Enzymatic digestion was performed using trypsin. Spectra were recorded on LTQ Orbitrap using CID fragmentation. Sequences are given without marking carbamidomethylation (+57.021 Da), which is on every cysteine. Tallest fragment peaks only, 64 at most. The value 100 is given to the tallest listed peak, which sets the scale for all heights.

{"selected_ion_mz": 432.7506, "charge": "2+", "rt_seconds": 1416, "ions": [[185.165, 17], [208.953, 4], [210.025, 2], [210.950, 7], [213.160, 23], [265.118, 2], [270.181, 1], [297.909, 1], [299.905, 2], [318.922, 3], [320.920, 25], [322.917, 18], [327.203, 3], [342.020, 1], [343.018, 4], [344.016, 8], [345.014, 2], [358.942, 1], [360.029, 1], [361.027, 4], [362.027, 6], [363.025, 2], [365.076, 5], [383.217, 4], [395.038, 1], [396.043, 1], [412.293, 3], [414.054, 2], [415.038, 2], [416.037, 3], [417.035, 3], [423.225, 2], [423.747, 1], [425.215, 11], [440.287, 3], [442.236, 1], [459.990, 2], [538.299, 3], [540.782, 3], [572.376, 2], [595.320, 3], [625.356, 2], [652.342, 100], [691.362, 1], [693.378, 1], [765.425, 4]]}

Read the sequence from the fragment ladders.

Given a precursor m/z of 432.7506 and a charge of 2+, the neutral mass equals 863.487 Da.

Stepping through the y ions from the C-terminus, beginning from water plus a proton (19.018):
y(n) 425.215: +406.197 = residues not identified by this step
y(n) 538.299: +113.084 = L/I
y(n) 595.320: +57.021 = G
y(n) 652.342: +57.022 = G
y(n) 765.425: +113.083 = L/I
Delta (MH+ - last y): 99.07 = V

b series, read from the N-terminus, starting from a proton (1.007):
b2 213.160: +212.153 = a gap that may be L/I + V (this step gives no order)
b3 270.181: +57.021 = G
b4 327.203: +57.022 = G
b5 440.287: +113.084 = L/I
Subtracting water and the last b ion from MH+: 406.20 = residues not identified by this step

Combined: VLGGL{406.197}. These steps give only the mass of each gap. Any L could be I.

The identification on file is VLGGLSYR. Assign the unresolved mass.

SYR accounts for the 406.197 gap (calc. 406.196).
The whole peptide comes to 863.487 Da, against 863.487 measured.

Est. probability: 0.99
Explained peaks:
| m/z | ion |
|---|---|
| 185.165 | a2 |
| 213.160 | b2 |
| 270.181 | b3 |
| 327.203 | b4 |
| 383.217 | y7^2 |
| 412.293 | a5 |
| 423.747 | precursor-H2O^2 |
| 425.215 | y3 |
| 440.287 | b5 |
| 538.299 | y4 |
| 595.320 | y5 |
| 652.342 | y6 |
| 765.425 | y7 |